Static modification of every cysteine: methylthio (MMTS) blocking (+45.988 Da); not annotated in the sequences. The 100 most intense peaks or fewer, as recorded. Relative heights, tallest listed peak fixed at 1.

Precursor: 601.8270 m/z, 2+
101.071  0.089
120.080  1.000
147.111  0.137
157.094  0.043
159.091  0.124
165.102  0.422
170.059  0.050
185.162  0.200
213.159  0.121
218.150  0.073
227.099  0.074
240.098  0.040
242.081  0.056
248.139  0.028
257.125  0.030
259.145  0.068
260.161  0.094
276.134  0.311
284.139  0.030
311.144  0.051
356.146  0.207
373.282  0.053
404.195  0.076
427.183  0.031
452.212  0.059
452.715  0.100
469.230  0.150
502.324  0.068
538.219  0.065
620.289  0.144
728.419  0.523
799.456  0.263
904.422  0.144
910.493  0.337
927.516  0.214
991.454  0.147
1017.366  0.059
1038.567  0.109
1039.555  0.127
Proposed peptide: FQQAPEELLK [confident]
Monoisotopic mass: 1201.6343 Da | Cleavages seen: 6 of 9 | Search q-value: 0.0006 | Measured neutral mass: 1201.639 Da | Residues whose order the peaks leave open: F1-Q2, P5-E6
Explained peaks: 101.071: imm(Q), 120.080: imm(F), 147.111: y1+, 248.139: a2+, 257.125: internal-QQ, 276.134: b2+, 356.146: internal-PEE, 373.282: y3+, 404.195: b3+, 427.183: internal-APEE, 469.230: internal-PEEL, 502.324: y4+, 728.419: y6+, 799.456: y7+, 910.493: y8-NH3+, 927.516: y8+

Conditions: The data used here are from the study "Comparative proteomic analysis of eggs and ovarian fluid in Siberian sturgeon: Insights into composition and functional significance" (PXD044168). The specimen is from Acipenser baerii. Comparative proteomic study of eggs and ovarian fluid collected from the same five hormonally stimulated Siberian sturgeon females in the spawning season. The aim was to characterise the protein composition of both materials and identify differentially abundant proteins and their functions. Digest: trypsin. The mass spectrometer used for acquisition was Orbitrap Exploris 480.